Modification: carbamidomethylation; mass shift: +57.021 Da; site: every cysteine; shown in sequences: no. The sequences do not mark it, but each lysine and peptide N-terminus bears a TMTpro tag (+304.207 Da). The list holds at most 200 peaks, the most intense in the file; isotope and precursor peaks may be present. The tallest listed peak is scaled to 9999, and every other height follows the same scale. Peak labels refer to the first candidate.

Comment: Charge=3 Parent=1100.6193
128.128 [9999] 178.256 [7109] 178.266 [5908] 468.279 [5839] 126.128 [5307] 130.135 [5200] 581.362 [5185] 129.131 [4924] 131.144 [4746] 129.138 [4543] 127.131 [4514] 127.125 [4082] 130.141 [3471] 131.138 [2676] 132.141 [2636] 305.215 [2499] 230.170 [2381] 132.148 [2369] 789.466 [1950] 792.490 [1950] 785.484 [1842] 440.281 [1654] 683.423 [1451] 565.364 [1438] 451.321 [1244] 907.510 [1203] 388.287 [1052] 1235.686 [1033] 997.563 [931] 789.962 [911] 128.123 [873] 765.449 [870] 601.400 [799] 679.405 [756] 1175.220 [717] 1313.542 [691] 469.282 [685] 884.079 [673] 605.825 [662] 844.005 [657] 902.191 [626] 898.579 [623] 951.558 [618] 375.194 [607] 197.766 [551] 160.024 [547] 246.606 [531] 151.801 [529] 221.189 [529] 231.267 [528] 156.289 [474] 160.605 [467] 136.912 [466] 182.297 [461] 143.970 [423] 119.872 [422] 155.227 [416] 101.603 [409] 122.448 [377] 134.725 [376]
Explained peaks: y1 = 451.321, y3 = 565.364, y4 = 679.405, y5 = 792.490, y6 = 907.510, y9 = 1235.686, b1 = 468.279, b2 = 581.362, b4 = 765.449, b7 2+ = 683.423, b9 2+ = 789.466, b12 2+ = 951.558, a1 = 440.281, int. PAK = 601.400, int. PSPAK = 785.484, cleaved tag = 305.215, reporter = 126.128, reporter = 127.125, reporter = 127.131, reporter = 128.123, reporter = 128.128, reporter = 129.131, reporter = 129.138, reporter = 130.135, reporter = 130.141, reporter = 131.138, reporter = 131.144, reporter = 132.141, reporter = 132.148, b1 isotope = 469.282, b9 2+ isotope = 789.962
Candidate peptides:
- YLPSPAKPDPNLYNTLDLNGGK	0.99
Modified residues: only the fixed ones | Theoretical neutral mass: 3298.8383 Da | Matched intensity: 74% | Bonds covered: 12 of 21 | Protein: Band 3 anion transport protein (Slc4a1, P04919) | Location: 360-381 | Protein's organism: Mus musculus | Neutral mass: 3298.836 Da

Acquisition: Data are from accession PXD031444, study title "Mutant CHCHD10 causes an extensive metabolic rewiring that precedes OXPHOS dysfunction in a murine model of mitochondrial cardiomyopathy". Source species: Mus musculus. The sample: material: heart. Digest: trypsin. Instrument: Orbitrap Fusion Lumos, HCD.